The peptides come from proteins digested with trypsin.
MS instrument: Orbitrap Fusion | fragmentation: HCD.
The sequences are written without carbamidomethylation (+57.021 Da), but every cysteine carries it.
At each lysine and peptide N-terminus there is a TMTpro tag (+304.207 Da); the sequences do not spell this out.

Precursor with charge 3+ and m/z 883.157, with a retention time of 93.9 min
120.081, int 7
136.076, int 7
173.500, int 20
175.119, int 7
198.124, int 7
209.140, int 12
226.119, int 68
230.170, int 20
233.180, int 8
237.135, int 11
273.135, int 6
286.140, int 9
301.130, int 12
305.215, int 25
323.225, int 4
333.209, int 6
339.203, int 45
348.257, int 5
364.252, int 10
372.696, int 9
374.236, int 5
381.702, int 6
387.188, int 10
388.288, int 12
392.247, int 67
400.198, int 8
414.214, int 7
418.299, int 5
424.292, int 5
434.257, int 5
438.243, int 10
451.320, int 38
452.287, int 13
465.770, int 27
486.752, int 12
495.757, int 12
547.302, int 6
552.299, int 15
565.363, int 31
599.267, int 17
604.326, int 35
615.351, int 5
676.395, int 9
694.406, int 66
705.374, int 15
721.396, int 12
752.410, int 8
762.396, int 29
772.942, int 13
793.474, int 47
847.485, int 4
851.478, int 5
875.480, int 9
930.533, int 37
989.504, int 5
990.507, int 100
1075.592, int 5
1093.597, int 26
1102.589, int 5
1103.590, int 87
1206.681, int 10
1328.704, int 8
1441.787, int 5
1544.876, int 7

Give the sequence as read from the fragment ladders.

Precursor record: m/z 883.157 | charge 3+ | neutral mass 2646.449 Da.

Start at 19.018 (water plus a proton) and follow the y series from the C-terminus:
y1 451.320: +432.302 = K(+304.21)
y2 565.363: +114.043 = N
y3 694.406: +129.043 = E
y4 793.474: +99.068 = V
y5 930.533: +137.059 = H
y6 1093.597: +163.064 = Y
y7 1206.681: +113.084 = L/I
y? 1544.876: +338.195 = unidentified residues
What is left from the last y ion to MH+: 1102.58 = unidentified residues

b ions read from the N-terminal end; the starting point is a proton (1.007):
b1 392.247: +391.240 = S with the terminal +304.21
b3 604.326: +212.079 = maybe D + P; order not shown
b4 705.374: +101.048 = T
b5 762.396: +57.022 = G
b6 875.480: +113.084 = L/I
b7 990.507: +115.027 = D
b8 1103.590: +113.083 = L/I
b10 1328.704: +225.114 = maybe P + Q; order not shown
b11 1441.787: +113.083 = L/I

So far the sequence reads S[gap 212.079]TGLDL[gap 225.114]LLYHVENK, with masses in place of the unread parts. L stands for leucine or isoleucine, which have the same mass.

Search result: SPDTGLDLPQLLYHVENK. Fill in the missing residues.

212.079: PD, 212.080 by calculation
225.114: PQ, 225.111 by calculation
Total: 2646.451 Da calculated, 2646.449 Da from the precursor.

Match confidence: very high
Peak labels: 136.076: imm. Y, 198.124: internal PQ-CO, 209.140: internal HV-CO, 226.119: internal PQ, 237.135: internal HV, 273.135: internal YH-CO, 286.140: internal GLD, 301.130: internal YH, 305.215: tag ion, 339.203: internal LPQ, 364.252: a1, 387.188: internal DTGL, 392.247: b1, 400.198: internal YHV, 414.214: internal LYH, 451.320: y1, 452.287: internal LPQL, 465.770: y5^2+, 547.302: y6^2+, 565.363: y2, 599.267: internal PDTGLD, 604.326: b3, 615.351: internal PQLLY, 676.395: y3-H2O, 694.406: y3, 705.374: b4, 752.410: internal PQLLYH, 762.396: b5, 772.942: y10^2+, 793.474: y4, 847.485: a6, 875.480: b6, 930.533: y5, 990.507: b7, 1075.592: y6-H2O, 1093.597: y6, 1103.590: b8, 1206.681: y7, 1328.704: b10, 1441.787: b11, 1544.876: y10